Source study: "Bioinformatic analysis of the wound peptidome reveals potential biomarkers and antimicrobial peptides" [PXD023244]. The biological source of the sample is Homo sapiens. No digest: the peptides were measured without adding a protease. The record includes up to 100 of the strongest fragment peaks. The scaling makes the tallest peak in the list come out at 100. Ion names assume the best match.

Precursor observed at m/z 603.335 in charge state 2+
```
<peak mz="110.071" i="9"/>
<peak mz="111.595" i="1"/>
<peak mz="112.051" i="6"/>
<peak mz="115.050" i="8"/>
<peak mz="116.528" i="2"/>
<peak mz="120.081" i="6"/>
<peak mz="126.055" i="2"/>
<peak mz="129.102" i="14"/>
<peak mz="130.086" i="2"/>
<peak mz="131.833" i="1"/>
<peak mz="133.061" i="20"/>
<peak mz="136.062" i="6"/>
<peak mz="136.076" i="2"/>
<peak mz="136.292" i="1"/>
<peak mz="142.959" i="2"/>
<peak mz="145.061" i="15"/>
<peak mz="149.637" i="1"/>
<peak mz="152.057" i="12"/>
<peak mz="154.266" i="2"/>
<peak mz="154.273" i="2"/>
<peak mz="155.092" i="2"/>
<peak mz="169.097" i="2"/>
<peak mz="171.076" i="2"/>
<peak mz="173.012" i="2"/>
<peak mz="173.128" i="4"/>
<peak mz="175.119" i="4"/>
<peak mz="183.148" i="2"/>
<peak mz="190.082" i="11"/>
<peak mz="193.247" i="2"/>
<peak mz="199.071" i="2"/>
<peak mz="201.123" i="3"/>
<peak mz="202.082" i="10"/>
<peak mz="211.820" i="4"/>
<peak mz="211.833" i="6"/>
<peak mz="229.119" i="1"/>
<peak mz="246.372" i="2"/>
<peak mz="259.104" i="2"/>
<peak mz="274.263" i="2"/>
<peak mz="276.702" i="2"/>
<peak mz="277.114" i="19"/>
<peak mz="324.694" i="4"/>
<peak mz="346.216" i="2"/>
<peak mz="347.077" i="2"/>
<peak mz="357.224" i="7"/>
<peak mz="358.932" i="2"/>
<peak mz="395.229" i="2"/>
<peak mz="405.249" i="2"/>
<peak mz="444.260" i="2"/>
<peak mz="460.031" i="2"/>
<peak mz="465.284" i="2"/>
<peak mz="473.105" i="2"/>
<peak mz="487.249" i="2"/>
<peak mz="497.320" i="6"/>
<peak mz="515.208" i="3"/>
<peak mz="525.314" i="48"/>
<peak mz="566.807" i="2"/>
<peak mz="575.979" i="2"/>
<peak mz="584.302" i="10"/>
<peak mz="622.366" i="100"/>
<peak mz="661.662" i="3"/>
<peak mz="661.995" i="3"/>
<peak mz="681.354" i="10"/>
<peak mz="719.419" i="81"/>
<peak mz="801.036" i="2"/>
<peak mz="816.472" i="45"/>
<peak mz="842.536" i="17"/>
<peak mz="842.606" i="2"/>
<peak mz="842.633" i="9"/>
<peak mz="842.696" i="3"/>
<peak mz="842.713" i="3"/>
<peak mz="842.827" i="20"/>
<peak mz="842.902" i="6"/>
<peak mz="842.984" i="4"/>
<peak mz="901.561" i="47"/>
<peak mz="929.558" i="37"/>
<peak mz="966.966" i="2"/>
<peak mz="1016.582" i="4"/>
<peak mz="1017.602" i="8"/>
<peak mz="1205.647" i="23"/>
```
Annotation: 115.050 y2-H2O; 133.061 y2; 145.061 int(SG); 169.097 int(PA); 173.128 a2; 190.082 y3; 201.123 b2; 202.082 int(SGG); 259.104 y4-H2O; 277.114 y4; 357.224 b3; 395.229 int(PPIS); 405.249 int(PPPI); 465.284 b9 2+; 487.249 y6; 497.320 a5; 525.314 b5; 584.302 y7; 622.366 b6; 681.354 y8; 719.419 b7; 816.472 b8; 901.561 a9; 929.558 b9; 1016.582 b10
Interpretation: SLRPAPPPISGGG, confident
PTMs: none
Organism: Homo sapiens
Measured neutral mass: 1204.655 Da
Order not fixed by the main ion series: S1-L2, P4-A5